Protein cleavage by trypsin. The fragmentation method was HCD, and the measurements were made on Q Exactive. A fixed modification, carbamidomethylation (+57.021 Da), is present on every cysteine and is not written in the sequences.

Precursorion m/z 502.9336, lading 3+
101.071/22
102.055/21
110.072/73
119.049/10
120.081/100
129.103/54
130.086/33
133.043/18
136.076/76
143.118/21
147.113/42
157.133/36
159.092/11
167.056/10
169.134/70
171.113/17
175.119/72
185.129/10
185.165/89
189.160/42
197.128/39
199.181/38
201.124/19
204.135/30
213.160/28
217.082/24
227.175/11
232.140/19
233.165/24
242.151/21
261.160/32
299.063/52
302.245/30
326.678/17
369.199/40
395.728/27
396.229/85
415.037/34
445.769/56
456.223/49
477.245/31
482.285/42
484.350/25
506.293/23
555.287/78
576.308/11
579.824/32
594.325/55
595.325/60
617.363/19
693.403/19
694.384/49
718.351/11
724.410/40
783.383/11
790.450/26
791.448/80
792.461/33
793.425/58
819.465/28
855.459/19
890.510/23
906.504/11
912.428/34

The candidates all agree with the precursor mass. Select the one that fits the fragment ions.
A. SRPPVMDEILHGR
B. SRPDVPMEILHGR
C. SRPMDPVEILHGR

Which one? B, SRPDVPMEILHGR. Matched b and y ions stand at 7 for A, 11 for B and 7 for C.

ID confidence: high
Identified fragments:
m/z 175.119: y1
m/z 232.140: y2
m/z 369.199: y3
m/z 482.285: y4
m/z 724.410: y6
m/z 855.459: y7
m/z 456.223: b4
m/z 555.287: b5
m/z 326.678: b6++
m/z 783.383: b7
m/z 912.428: b8
m/z 102.055: imm E
m/z 110.072: imm H